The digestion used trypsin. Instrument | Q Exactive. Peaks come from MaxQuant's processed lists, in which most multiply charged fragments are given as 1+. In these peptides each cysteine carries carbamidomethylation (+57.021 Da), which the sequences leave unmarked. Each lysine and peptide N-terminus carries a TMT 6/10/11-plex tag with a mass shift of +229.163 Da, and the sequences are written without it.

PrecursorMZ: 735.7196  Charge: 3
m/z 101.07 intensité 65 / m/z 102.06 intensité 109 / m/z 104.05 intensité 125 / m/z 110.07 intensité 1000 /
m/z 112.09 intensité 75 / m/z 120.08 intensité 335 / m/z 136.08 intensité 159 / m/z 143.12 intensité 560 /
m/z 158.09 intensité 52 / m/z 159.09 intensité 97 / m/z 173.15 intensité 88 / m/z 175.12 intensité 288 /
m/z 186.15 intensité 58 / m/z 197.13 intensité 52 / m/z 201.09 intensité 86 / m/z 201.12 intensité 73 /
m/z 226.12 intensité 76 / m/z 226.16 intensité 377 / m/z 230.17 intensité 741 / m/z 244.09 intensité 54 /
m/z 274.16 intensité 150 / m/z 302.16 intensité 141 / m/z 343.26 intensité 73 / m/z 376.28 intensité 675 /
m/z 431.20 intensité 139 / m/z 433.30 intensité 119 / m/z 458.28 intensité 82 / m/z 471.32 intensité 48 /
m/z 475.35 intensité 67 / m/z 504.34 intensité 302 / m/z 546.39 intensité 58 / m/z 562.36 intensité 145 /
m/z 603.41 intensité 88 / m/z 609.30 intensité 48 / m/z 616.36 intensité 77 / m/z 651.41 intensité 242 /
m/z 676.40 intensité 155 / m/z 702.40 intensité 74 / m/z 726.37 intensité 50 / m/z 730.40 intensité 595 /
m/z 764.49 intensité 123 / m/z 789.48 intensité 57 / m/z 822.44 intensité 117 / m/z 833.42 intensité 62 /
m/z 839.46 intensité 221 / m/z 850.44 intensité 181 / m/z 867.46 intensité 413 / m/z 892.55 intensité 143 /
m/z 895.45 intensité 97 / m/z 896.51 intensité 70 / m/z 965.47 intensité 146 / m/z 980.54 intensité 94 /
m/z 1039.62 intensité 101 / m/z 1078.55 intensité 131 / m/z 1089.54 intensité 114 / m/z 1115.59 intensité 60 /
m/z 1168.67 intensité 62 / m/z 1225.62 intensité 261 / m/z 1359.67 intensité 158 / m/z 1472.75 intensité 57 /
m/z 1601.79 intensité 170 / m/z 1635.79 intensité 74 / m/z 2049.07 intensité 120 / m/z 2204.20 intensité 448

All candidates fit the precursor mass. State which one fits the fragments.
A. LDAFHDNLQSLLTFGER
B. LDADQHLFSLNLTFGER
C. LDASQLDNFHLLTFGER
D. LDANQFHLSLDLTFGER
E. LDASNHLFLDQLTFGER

E, which is LDASNHLFLDQLTFGER. How many b and y ions match? 5 for A, 4 for B, 5 for C, 4 for D and 12 for E.

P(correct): 0.99
Annotated peaks: immonium Q = 101.07, immonium E = 102.06, immonium H = 110.07, immonium R-NH3 = 112.09, immonium F = 120.08, y1-NH3 = 158.09, y1 = 175.12, cleaved tag = 230.17, b1 = 343.26, b2 = 458.28, y5 = 609.30, b4 = 616.36, a5 = 702.40, b5 = 730.40, y7-NH3 = 833.42, a6 = 839.46, y7 = 850.44, b6 = 867.46, y8 = 965.47, b7 = 980.54, y9 = 1078.55, y10 = 1225.62